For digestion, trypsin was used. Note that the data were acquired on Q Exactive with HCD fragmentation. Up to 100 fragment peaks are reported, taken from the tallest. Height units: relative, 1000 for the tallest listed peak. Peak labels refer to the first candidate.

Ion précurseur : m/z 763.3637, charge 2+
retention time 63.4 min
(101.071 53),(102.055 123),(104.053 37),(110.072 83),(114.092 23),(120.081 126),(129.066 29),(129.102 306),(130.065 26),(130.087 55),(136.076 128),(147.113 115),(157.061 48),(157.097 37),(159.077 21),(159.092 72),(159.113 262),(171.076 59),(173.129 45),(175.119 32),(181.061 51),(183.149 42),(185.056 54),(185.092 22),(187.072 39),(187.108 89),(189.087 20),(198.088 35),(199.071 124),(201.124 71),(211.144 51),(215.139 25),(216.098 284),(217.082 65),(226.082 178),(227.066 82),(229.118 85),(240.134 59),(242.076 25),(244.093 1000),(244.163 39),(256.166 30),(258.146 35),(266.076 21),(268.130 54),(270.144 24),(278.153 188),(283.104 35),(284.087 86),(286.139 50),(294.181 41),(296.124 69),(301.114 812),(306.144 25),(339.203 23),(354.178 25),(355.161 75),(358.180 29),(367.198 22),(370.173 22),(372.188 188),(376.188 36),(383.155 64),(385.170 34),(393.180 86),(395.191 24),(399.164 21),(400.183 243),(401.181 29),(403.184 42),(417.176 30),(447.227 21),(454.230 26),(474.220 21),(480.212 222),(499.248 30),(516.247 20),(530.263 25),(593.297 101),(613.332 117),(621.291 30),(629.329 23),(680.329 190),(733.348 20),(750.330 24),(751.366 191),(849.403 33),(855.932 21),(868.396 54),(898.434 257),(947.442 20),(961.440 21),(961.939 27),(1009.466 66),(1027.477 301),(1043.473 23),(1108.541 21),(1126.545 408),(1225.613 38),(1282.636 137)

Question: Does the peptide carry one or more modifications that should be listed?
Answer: No reportable modification.

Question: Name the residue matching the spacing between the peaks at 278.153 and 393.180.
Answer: Peak-to-peak difference 115.027; matches aspartate (D), residue mass 115.027.

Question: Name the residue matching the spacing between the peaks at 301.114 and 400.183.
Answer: The peaks are 99.069 apart, matching valine (V) with residue mass 99.068.

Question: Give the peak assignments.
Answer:
  147.113 y1+
  278.153 y2+
  393.180 y3+
  480.212 y4+
  593.297 y5+
  680.329 y6+
  751.366 y7+
  376.188 y7++
  898.434 y8+
  1027.477 y9+
  1126.545 y10+
  1225.613 y11+
  1282.636 y12+
  244.093 b2+
  301.114 b3+
  400.183 b4+
  499.248 b5+
  129.102 y1-H2O+
  130.087 y1-NH3+
  1009.466 y9-H2O+
  1108.541 y10-H2O+
  226.082 b2-H2O+
  227.066 b2-NH3+
  283.104 b3-H2O+
  284.087 b3-NH3+
  383.155 b4-NH3+
  216.098 a2+
  372.188 a4+
  157.097 int. GV
  159.077 int. AS
  173.129 int. SL-CO
  187.072 int. EG
  201.124 int. SL
  229.118 int. VE
  256.166 int. GVV
  268.130 int. EGV-H2O
  286.139 int. EGV
  306.144 int. FAS
  403.184 int. SLSD
  447.227 int. VEFA
  102.055 imm E
  104.053 imm M
  120.081 imm F

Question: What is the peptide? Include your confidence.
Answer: NEGVVEFASLSDMK - 0.99

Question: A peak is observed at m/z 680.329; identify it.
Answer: m/z 680.329 is labelled y6+, which refers to the last 6 residues (SLSDMK), charge 1+.

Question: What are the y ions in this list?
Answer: y1, y2, y3, y4, y5, y6, y7, y8, y9, y10, y11 and y12.

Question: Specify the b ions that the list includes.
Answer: b2, b3, b4 and b5.